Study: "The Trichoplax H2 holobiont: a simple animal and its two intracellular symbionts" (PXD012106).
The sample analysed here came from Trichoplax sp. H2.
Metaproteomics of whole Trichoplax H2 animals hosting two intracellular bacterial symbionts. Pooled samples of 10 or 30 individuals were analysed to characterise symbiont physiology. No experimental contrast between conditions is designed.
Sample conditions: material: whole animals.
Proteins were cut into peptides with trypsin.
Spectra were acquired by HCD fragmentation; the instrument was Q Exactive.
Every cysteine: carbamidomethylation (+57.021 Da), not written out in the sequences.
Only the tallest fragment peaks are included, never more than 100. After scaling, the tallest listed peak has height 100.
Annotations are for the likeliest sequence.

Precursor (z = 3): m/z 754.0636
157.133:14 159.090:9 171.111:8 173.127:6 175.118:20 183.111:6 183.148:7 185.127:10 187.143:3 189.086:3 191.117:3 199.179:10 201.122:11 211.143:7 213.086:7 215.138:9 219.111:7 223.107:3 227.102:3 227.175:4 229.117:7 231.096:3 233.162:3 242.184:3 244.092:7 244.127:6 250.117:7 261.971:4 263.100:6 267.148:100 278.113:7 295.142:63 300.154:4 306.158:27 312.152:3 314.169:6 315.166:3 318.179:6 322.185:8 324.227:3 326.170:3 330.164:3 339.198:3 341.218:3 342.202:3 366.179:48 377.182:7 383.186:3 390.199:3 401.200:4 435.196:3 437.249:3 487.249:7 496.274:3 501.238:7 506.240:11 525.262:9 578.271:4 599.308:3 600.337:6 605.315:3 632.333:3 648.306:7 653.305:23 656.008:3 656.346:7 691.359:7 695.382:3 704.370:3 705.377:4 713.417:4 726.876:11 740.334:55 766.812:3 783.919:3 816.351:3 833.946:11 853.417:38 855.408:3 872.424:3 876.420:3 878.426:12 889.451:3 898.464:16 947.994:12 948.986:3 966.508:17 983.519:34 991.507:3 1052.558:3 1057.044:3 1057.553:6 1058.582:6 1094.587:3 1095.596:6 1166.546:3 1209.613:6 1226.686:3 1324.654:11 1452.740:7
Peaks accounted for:
- 175.118: y1
- 306.158: y2
- 435.196: y3
- 506.240: y4
- 653.305: y5
- 740.334: y6
- 853.417: y7
- 966.508: y8
- 1094.587: y9
- 1209.613: y10
- 605.315: y10++
- 1324.654: y11
- 1452.740: y12
- 726.876: y12++
- 833.946: y14++
- 898.464: y15++
- 947.994: y16++
- 632.333: y16+++
- 983.519: y17++
- 656.008: y17+++
- 1057.044: y18++
- 295.142: b2
- 366.179: b3
- 704.370: b12++
- 889.451: y15-H2O++
- 267.148: a2
- 171.111: internal-AV
- 173.127: internal-IS-CO
- 183.111: internal-IS-H2O
- 187.143: internal-TI-CO
- 191.117: internal-FA-CO
- 199.179: internal-LI-CO
- 201.122: internal-IS
- 213.086: internal-ET-H2O
- 215.138: internal-TI
- 219.111: internal-FA
- 227.175: internal-LI
- 229.117: internal-VE
- 231.096: internal-ET
- 242.184: internal-IK
- 244.127: internal-KD
- 300.154: internal-AVE
- 312.152: internal-VET-H2O
- 318.179: internal-FAV
- 330.164: internal-VET
- 401.200: internal-AVET
- 487.249: internal-KDDK
- 656.346: y17+++ 13C
- 1057.553: y18++ 13C
Match: FFAVETIKDDKLISFAEMR - very high, 99%
PTMs: none
Molecular formula: C104H162N24O30S
Calculated mass: 2259.1609 Da
Error: +3.5 ppm
Bonds covered: 17 of 18
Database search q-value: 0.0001
Observed mass: 2259.169 Da
Order not shown by the fragments: T6-I7